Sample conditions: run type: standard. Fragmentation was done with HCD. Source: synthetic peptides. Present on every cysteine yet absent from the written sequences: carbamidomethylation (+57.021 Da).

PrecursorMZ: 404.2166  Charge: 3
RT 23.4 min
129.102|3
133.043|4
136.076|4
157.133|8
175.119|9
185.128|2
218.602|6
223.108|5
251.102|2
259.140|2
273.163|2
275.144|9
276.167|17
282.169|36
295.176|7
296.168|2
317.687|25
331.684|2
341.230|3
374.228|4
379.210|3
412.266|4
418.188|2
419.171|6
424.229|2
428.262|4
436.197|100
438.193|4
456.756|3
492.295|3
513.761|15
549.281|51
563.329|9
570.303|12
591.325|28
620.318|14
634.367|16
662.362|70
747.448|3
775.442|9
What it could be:
1. ALRSYALCTR, 99%
Mods: only the fixed ones
Chemical formula: C51H87N17O15S
Calculated mass: 1209.6288 Da
Error: -0.7 ppm
Bonds covered: 9 of 9
Order taken from the database: none
Peak annotations:
* 133.043 = immonium C(cam)
* 136.076 = immonium Y
* 157.133 = a2
* 175.119 = y1
* 185.128 = b2
* 218.602 = y3 2+
* 223.108 = internal SY-CO
* 251.102 = internal SY
* 259.140 = y2-NH3
* 275.144 = y4 2+
* 276.167 = y2
* 296.168 = b5 2+
* 331.684 = b6 2+
* 341.230 = b3
* 418.188 = y3-H2O
* 419.171 = y3-NH3
* 428.262 = b4
* 436.197 = y3
* 513.761 = y8 2+
* 549.281 = y4
* 563.329 = a5
* 570.303 = y9 2+
* 591.325 = b5
* 620.318 = y5
* 634.367 = a6
* 662.362 = b6
* 747.448 = a7
* 775.442 = b7